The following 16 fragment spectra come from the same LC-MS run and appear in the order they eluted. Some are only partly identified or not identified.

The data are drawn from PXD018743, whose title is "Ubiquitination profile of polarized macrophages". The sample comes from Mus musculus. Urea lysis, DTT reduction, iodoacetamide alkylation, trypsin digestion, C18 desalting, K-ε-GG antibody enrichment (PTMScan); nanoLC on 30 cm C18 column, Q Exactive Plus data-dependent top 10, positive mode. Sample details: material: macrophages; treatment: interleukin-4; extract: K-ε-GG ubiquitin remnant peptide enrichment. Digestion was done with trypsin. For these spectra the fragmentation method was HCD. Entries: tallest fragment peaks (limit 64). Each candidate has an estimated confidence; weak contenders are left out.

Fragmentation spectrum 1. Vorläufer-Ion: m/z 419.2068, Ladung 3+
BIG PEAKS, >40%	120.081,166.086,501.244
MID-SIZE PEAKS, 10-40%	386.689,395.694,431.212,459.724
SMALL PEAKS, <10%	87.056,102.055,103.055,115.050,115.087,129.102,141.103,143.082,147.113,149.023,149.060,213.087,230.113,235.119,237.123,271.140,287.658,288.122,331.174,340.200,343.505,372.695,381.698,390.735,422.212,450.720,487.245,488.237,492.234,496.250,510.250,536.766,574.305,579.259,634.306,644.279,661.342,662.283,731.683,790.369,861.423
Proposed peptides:
1) PK[GG]PHSEAGTAF [very high]
Labelled peaks: 166.086 is y1, 237.123 is y2, 340.200 is b2, 574.305 is b4, 287.658 is b4 2+, 661.342 is b5, 331.174 is b5 2+, 395.694 is b6 2+, 861.423 is b7, 431.212 is b7 2+, 459.724 is b8 2+, 510.250 is b9 2+, 386.689 is b6-H2O 2+, 422.212 is b7-H2O 2+, 450.720 is b8-H2O 2+, 501.244 is b9-H2O 2+, 536.766 is b10-H2O 2+, 230.113 is internal AGT, 235.119 is internal PH, 102.055 is Imm-E, 120.081 is Imm-F

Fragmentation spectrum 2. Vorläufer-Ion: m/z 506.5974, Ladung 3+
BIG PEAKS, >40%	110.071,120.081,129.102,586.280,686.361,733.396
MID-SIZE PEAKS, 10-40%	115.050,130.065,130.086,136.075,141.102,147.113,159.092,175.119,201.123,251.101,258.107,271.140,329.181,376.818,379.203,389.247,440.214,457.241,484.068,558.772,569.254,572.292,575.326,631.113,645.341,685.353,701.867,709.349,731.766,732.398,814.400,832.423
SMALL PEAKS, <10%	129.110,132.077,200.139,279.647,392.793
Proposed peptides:
1) KAEQEVEQWK[GG]K via the M+1 peak [very high]
Labelled peaks: 147.113 is y1, 389.247 is y2, 575.326 is y3, 832.423 is y5, 200.139 is b2, 329.181 is b3, 457.241 is b4, 586.280 is b5, 685.353 is b6, 814.400 is b7, 129.102 is y1-H2O, 130.086 is y1-NH3, 686.361 is y4-NH3, 440.214 is b4-NH3, 569.254 is b5-NH3, 258.107 is internal EQ, 159.092 is Imm-W

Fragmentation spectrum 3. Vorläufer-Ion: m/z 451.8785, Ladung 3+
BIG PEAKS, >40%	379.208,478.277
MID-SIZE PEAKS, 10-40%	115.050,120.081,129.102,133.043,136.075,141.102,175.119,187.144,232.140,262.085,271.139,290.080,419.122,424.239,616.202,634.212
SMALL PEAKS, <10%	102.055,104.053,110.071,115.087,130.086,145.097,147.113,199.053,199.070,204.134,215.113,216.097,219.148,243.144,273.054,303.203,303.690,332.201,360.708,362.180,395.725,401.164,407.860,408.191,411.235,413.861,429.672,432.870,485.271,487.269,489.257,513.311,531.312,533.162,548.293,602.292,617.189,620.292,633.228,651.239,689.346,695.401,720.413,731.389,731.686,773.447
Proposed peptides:
1) C[Carbamidomethyl]EENTK[GG]VFGR [very high]
Labelled peaks: 175.119 is y1, 232.140 is y2, 379.208 is y3, 478.277 is y4, 720.413 is y5, 360.708 is y5 2+, 411.235 is y6 2+, 290.080 is b2, 419.122 is b3, 533.162 is b4, 634.212 is b5, 215.113 is y2-NH3, 362.180 is y3-NH3, 616.202 is b5-H2O, 617.189 is b5-NH3, 429.672 is b6-H2O 2+, 133.043 is a1, 262.085 is a2, 216.097 is internal NT, 102.055 is Imm-E, 120.081 is Imm-F

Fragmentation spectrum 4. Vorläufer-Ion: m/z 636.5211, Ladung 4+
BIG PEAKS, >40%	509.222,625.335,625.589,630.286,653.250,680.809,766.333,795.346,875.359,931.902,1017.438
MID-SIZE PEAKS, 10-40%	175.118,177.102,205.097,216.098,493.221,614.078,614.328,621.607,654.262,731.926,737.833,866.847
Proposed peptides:
1) FGTC[Carbamidomethyl]SQLC[Carbamidomethyl]N[Deamidated]NTK[GG]GGHLC[Carbamidomethyl]SC[Carbamidomethyl]AR [moderate]
2) FGTC[Carbamidomethyl]SQLC[Carbamidomethyl]NN[Deamidated]TK[GG]GGHLC[Carbamidomethyl]SC[Carbamidomethyl]AR [very low]
Labelled peaks (best match): 175.118 is y1, 493.221 is y4, 653.250 is y5, 766.333 is y6, 1017.438 is y9, 509.222 is y9 2+, 630.286 is y10 2+, 680.809 is y11 2+, 737.833 is y12 2+, 795.346 is y13 2+, 875.359 is y14 2+, 931.902 is y15 2+, 621.607 is y15 3+, 205.097 is b2, 866.847 is y14-NH3 2+, 177.102 is a2, 216.098 is internal SQ

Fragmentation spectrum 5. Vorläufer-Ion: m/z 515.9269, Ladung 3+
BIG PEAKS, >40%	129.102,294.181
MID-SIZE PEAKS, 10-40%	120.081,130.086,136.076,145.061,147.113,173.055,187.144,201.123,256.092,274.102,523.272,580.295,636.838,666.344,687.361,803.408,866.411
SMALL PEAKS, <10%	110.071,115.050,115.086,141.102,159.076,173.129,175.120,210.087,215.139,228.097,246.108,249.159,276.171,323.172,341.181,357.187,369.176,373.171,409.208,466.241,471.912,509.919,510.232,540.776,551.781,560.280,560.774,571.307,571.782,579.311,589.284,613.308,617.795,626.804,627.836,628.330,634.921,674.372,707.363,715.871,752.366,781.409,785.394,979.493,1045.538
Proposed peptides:
1) N[Deamidated]GTLNK[GG]HSGIDFK [high]
Labelled peaks: 147.113 is y1, 294.181 is y2, 409.208 is y3, 579.311 is y5, 666.344 is y6, 803.408 is y7, 1045.538 is y8, 523.272 is y8 2+, 580.295 is y9 2+, 636.838 is y10 2+, 687.361 is y11 2+, 715.871 is y12 2+, 173.055 is b2, 274.102 is b3, 626.804 is b11 2+, 129.102 is y1-H2O, 130.086 is y1-NH3, 276.171 is y2-H2O, 785.394 is y7-H2O, 571.782 is y9-NH3 2+, 627.836 is y10-H2O 2+, 628.330 is y10-NH3 2+, 707.363 is y12-NH3 2+, 256.092 is b3-H2O, 369.176 is b4-H2O, 560.280 is b10-H2O 2+, 560.774 is b10-NH3 2+, 617.795 is b11-H2O 2+, 145.061 is a2, 246.108 is a3, 509.919 is p-H2O 3+, 159.076 is internal GT, 187.144 is internal TL-CO, 215.139 is internal TL, 357.187 is internal NK[GG], 373.171 is internal SGID, 110.071 is Imm-H, 120.081 is Imm-F

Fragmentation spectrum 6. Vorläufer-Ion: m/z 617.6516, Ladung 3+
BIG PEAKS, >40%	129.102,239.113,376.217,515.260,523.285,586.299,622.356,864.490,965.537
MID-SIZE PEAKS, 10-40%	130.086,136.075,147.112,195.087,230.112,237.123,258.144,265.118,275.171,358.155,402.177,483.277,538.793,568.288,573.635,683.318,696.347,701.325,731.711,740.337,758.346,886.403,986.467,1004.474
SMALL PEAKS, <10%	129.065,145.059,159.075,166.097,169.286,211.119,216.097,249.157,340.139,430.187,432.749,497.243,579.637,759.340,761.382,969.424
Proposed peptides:
1) HTYLAN[Deamidated]GQTK[GG]VFTQK [high]
Labelled peaks: 147.112 is y1, 275.171 is y2, 376.217 is y3, 523.285 is y4, 622.356 is y5, 864.490 is y6, 432.749 is y6 2+, 965.537 is y7, 483.277 is y7 2+, 239.113 is b2, 402.177 is b3, 515.260 is b4, 586.299 is b5, 701.325 is b6, 758.346 is b7, 886.403 is b8, 129.102 is y1-H2O, 130.086 is y1-NH3, 258.144 is y2-NH3, 538.793 is y8-NH3 2+, 497.243 is b4-H2O, 568.288 is b5-H2O, 683.318 is b6-H2O, 740.337 is b7-H2O, 211.119 is a2, 230.112 is internal QT, 237.123 is internal TY-CO, 265.118 is internal TY, 136.075 is Imm-Y

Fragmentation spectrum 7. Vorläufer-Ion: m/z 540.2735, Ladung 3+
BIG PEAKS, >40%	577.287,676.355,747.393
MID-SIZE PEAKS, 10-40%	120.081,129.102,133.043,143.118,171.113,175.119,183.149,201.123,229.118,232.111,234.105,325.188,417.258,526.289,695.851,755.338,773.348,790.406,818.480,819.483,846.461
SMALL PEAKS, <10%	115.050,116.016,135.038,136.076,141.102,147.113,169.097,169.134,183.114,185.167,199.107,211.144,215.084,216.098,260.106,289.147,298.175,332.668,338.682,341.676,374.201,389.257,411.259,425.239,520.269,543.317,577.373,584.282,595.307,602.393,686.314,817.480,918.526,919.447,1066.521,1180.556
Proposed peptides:
1) TPVLN[Deamidated]C[Carbamidomethyl]SVAVC[Carbamidomethyl]K[GG]R [high]
Labelled peaks: 175.119 is y1, 417.258 is y2, 577.287 is y3, 289.147 is y3 2+, 676.355 is y4, 338.682 is y4 2+, 747.393 is y5, 374.201 is y5 2+, 846.461 is y6, 199.107 is b2, 298.175 is b3, 411.259 is b4, 526.289 is b5, 686.314 is b6, 773.348 is b7, 755.338 is b7-H2O, 171.113 is a2, 201.123 is internal LN[Deamidated]-CO, 229.118 is internal LN[Deamidated], 232.111 is internal VC[Carbamidomethyl]-CO, 260.106 is internal VC[Carbamidomethyl], 425.239 is internal PVLN[Deamidated], 133.043 is Imm-C(cam)

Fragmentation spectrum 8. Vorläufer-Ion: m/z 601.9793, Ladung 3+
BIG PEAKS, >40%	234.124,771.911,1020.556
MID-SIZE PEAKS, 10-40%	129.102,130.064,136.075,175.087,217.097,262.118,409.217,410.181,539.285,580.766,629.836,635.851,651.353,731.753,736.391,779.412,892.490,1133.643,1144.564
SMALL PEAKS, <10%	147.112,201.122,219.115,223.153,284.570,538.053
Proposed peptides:
1) NFASNHIQLQK[GG]YAR [very high]
Labelled peaks: 409.217 is y3, 651.353 is y4, 779.412 is y5, 892.490 is y6, 1020.556 is y7, 1133.643 is y8, 635.851 is y9 2+, 736.391 is y11 2+, 771.911 is y12 2+, 262.118 is b2, 234.124 is a2, 136.075 is Imm-Y

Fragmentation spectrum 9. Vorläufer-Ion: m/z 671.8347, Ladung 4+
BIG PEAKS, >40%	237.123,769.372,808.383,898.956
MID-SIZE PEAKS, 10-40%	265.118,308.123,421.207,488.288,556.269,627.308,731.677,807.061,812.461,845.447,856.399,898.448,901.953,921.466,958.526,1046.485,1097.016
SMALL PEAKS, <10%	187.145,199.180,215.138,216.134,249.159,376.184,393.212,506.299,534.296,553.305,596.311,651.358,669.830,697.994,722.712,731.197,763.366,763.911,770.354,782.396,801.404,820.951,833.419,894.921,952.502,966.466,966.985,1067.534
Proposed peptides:
1) TYILTC[Carbamidomethyl]EHDVLRDDGIMYAK[GG]R via the M+1 peak [high]
Labelled peaks: 488.288 is y3, 651.358 is y4, 782.396 is y5, 952.502 is y7, 1067.534 is y8, 669.830 is y10 2+, 833.419 is y13 2+, 901.953 is y14 2+, 966.466 is y15 2+, 1046.485 is y16 2+, 697.994 is y16 3+, 1097.016 is y17 2+, 731.677 is y17 3+, 769.372 is y18 3+, 807.061 is y19 3+, 265.118 is b2, 894.921 is b15 2+, 237.123 is a2, 187.145 is internal LT-CO, 215.138 is internal LT

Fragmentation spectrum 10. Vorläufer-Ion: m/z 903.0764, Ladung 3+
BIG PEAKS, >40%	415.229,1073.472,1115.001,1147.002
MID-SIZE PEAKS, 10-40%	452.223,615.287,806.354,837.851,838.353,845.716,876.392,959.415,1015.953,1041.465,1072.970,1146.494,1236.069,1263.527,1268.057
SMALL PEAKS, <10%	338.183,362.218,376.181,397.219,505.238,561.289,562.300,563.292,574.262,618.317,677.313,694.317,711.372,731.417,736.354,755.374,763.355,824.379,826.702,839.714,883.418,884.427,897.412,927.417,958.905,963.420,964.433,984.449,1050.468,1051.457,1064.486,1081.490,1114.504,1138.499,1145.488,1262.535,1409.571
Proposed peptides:
1) TAK[GG]FDILEHQ[Deamidated]M[Oxidation]DPSSNFYNYR [moderate]
2) TAK[GG]FDILEHQM[Oxidation]DPSSNFYNYR via the M+1 peak [very low]
The 1 Da shift has two readings: isotope or deamidation.
Labelled peaks (best match): 338.183 is y2, 452.223 is y3, 615.287 is y4, 876.392 is y6, 963.420 is y7, 1050.468 is y8, 574.262 is y9 2+, 1262.535 is y10, 1409.571 is y11, 838.353 is y13 2+, 959.415 is y15 2+, 1015.953 is y16 2+, 1073.472 is y17 2+, 1147.002 is y18 2+, 1268.057 is y19 2+, 845.716 is y19 3+, 415.229 is b3, 562.300 is b4, 677.313 is b5, 1041.465 is y17-CH4SO 2+, 1115.001 is y18-CH4SO 2+, 1138.499 is y18-NH3 2+, 1236.069 is y19-CH4SO 2+, 397.219 is b3-H2O, 964.433 is b16-H2O 2+, 897.412 is p-NH3 3+, 505.238 is internal K[GG]FD

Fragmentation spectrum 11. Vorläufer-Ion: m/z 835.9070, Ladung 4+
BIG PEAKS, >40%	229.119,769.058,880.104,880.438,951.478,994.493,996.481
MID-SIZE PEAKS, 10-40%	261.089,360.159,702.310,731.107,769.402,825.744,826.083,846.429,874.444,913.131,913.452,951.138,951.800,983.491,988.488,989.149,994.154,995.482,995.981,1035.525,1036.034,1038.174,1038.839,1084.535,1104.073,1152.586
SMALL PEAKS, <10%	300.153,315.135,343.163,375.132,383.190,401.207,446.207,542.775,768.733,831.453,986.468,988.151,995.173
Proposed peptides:
1) DLMENVYGNPHSQNITSK[GG]LTHDTVEQVR via the M+1 peak [high]
Labelled peaks: 846.429 is y7, 983.491 is y8, 1084.535 is y9, 542.775 is y9 2+, 1035.525 is y17 2+, 1104.073 is y18 2+, 1152.586 is y19 2+, 768.733 is y19 3+, 825.744 is y21 3+, 880.104 is y22 3+, 913.131 is y23 3+, 951.138 is y24 3+, 994.154 is y25 3+, 229.119 is b2, 360.159 is b3, 702.310 is b6, 343.163 is internal ENV, 375.132 is internal MEN, 826.083 is y21 3+ M+1, 880.438 is y22 3+ M+1, 951.478 is y24 3+ M+1, 994.493 is y25 3+ M+1, 1036.034 is y17 2+ M+1

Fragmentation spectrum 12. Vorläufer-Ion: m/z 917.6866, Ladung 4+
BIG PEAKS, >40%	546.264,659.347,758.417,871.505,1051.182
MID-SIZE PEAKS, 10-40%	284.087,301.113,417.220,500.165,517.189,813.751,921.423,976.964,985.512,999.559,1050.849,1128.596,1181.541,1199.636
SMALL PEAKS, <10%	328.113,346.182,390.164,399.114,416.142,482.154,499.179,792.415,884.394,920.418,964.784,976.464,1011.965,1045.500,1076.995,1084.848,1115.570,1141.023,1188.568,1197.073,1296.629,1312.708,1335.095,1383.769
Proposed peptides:
1) GNEDTPYEAVHSHPYPC[Carbamidomethyl]SK[GG]ALAEQLVLEANGR via the M+1 peak [very high]
Labelled peaks: 346.182 is y3, 417.220 is y4, 546.264 is y5, 659.347 is y6, 758.417 is y7, 871.505 is y8, 999.559 is y9, 1128.596 is y10, 1199.636 is y11, 1312.708 is y12, 1383.769 is y13, 985.512 is y17 2+, 1115.570 is y19 2+, 1050.849 is y27 3+, 301.113 is b3, 416.142 is b4, 517.189 is b5, 284.087 is b3-NH3, 399.114 is b4-NH3, 499.179 is b5-H2O, 500.165 is b5-NH3, 390.164 is internal PYE, 1051.182 is y27 3+ M+1

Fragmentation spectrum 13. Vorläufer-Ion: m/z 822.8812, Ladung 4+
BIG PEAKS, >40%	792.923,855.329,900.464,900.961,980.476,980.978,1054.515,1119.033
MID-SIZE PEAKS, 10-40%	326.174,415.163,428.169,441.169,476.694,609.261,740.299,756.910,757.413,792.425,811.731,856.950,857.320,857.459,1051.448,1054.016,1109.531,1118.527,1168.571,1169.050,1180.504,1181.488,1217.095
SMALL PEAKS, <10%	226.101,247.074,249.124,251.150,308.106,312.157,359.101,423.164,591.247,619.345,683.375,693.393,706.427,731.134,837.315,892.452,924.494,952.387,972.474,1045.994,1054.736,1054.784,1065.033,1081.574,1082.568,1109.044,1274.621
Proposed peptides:
1) SHTDPAMDPVEFC[Carbamidomethyl]SEAFQRPYQYLK[GG]R via the M+2 peak [very high]
Labelled peaks: 693.393 is y4, 1081.574 is y7, 619.345 is y8 2+, 683.375 is y9 2+, 756.910 is y10 2+, 792.425 is y11 2+, 856.950 is y12 2+, 900.464 is y13 2+, 980.476 is y14 2+, 1054.016 is y15 2+, 1118.527 is y16 2+, 441.169 is b4, 609.261 is b6, 740.299 is b7, 855.329 is b8, 428.169 is b8 2+, 952.387 is b9, 476.694 is b9 2+, 1051.448 is b10, 1180.504 is b11, 1109.531 is y16-H2O 2+, 423.164 is b4-H2O, 591.247 is b6-H2O, 837.315 is b8-H2O, 247.074 is internal MD, 308.106 is internal FC[Carbamidomethyl], 312.157 is internal DPV, 415.163 is internal DPAM, 757.413 is y10 2+ M+1, 792.923 is y11 2+ M+1, 857.459 is y12 2+ M+1, 900.961 is y13 2+ M+1, 980.978 is y14 2+ M+1, 1054.515 is y15 2+ M+1, 1082.568 is y7 M+1, 1119.033 is y16 2+ M+1

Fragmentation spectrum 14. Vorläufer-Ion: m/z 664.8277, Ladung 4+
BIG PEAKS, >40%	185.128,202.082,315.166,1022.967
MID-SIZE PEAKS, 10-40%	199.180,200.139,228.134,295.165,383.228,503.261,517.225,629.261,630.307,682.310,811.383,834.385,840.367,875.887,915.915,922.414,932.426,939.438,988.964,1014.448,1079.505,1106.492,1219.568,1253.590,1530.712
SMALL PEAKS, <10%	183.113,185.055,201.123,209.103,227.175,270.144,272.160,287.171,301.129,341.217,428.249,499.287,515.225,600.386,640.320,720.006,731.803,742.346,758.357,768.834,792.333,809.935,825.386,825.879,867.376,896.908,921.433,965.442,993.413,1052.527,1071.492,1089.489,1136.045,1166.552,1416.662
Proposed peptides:
1) ALSNLIDVYHNYSNIQGNHHALY [very high]
Labelled peaks: 295.165 is y2, 503.261 is y4, 640.320 is y5, 811.383 is y7, 939.438 is y8, 1052.527 is y9, 1253.590 is y11, 1416.662 is y12, 1530.712 is y13, 834.385 is y14 2+, 915.915 is y15 2+, 1022.967 is y17 2+, 682.310 is y17 3+, 1079.505 is y18 2+, 720.006 is y18 3+, 1136.045 is y19 2+, 185.128 is b2, 272.160 is b3, 499.287 is b5, 922.414 is y8-NH3, 825.386 is y14-H2O 2+, 825.879 is y14-NH3 2+, 1014.448 is y17-NH3 2+, 183.113 is internal LS-H2O, 199.180 is internal LI-CO, 200.139 is internal NL-CO, 201.123 is internal LS, 202.082 is internal SN, 209.103 is internal HA, 227.175 is internal LI, 228.134 is internal NL, 301.129 is internal YH, 315.166 is internal LSN, 341.217 is internal NLI, 428.249 is internal LSNL, 515.225 is internal DVYH

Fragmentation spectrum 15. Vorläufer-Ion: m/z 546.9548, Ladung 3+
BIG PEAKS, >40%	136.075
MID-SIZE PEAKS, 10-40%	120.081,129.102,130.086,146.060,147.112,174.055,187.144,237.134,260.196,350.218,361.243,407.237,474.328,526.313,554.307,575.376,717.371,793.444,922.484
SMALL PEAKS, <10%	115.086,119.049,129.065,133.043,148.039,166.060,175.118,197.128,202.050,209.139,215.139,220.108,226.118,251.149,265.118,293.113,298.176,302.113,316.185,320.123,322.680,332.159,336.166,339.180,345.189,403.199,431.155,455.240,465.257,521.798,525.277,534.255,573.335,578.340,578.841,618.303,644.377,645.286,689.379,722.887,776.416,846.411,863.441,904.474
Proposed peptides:
1) VHLGFYEW[Dioxidation]TLTLK [high]
Labelled peaks: 147.112 is y1, 260.196 is y2, 361.243 is y3, 474.328 is y4, 575.376 is y5, 793.444 is y6, 922.484 is y7, 237.134 is b2, 350.218 is b3, 407.237 is b4, 554.307 is b5, 717.371 is b6, 846.411 is b7, 129.102 is y1-H2O, 130.086 is y1-NH3, 776.416 is y6-NH3, 904.474 is y7-H2O, 209.139 is a2, 526.313 is a5, 689.379 is a6, 187.144 is internal TL-CO, 197.128 is internal TL-H2O, 215.139 is internal TL, 251.149 is internal HL, 265.118 is internal YE-CO, 293.113 is internal YE, 298.176 is internal TLT-H2O, 302.113 is internal W[Dioxidation]T-H2O, 316.185 is internal TLT, 320.123 is internal W[Dioxidation]T, 455.240 is internal HLGF, 534.255 is internal W[Dioxidation]TLT, 120.081 is Imm-F, 136.075 is Imm-Y

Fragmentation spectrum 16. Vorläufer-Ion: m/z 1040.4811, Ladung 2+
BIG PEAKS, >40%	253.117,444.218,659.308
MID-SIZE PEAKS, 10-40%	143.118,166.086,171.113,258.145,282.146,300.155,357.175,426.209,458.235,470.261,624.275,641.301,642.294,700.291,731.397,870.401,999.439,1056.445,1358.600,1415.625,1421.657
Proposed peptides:
1) NSK[GG]SQPEDTWAGLEGISF [high]
Labelled peaks: 166.086 is y1, 253.117 is y2, 1421.657 is y13, 444.218 is b3, 659.308 is b5, 1358.600 is b11, 1415.625 is b12, 426.209 is b3-H2O, 641.301 is b5-H2O, 143.118 is internal GL-CO, 171.113 is internal GL, 258.145 is internal GIS, 282.146 is internal GLE-H2O, 300.155 is internal GLE, 357.175 is internal GLEG, 458.235 is internal K[GG]SQ, 700.291 is internal PEDTWA